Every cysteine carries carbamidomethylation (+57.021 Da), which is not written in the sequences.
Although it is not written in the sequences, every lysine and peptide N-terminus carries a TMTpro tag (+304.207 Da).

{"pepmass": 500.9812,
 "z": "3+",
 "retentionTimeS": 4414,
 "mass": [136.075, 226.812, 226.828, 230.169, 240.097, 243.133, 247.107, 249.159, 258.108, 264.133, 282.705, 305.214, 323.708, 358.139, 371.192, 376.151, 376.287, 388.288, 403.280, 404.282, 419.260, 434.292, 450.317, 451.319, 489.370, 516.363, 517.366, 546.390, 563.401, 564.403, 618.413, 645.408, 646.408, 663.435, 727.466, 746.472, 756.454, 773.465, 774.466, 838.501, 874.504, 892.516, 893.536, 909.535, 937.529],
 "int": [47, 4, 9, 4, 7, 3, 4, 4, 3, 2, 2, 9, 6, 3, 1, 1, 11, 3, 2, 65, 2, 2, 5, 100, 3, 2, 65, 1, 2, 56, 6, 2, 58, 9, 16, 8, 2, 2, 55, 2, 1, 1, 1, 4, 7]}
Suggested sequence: VIEQYLK - confident
PTMs: only the fixed ones; Elemental formula: C58[13C]14H119N11[15N]4O18; Monoisotopic mass: 1499.9209 Da; Mass error: +0.6 ppm; Share of listed intensity explained: 88%; Source protein: Tail-specific protease (prc, Q6MP94); Organism: Bdellovibrio bacteriovorus; Measured neutral mass: 1499.922 Da; Order not shown by the fragments: none
Fragment annotation: 451.319 is y1, 564.403 is y2, 282.705 is y2^2+, 727.466 is y3, 404.282 is b1, 517.366 is b2, 646.408 is b3, 774.466 is b4, 937.529 is b5, 434.292 is y1-NH3, 546.390 is y2-H2O, 838.501 is y4-NH3, 756.454 is b4-H2O, 376.287 is a1, 489.370 is a2, 618.413 is a3, 746.472 is a4, 909.535 is a5, 240.097 is int(EQ-H2O), 243.133 is int(IE), 258.108 is int(EQ), 371.192 is int(IEQ), 136.075 is immonium Y, 305.214 is intact tag

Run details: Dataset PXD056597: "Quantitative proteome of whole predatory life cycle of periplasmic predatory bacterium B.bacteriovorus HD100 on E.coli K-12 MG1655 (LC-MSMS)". Origin (species): Bdellovibrio bacteriovorus HD100. Recorded for this sample: strain: HD100 and K-12 MG1655; material: cell pellet; genotype: wild type; medium: Ca/HEPES buffer. Digest: trypsin. Mass spectrometer: Orbitrap Fusion Lumos.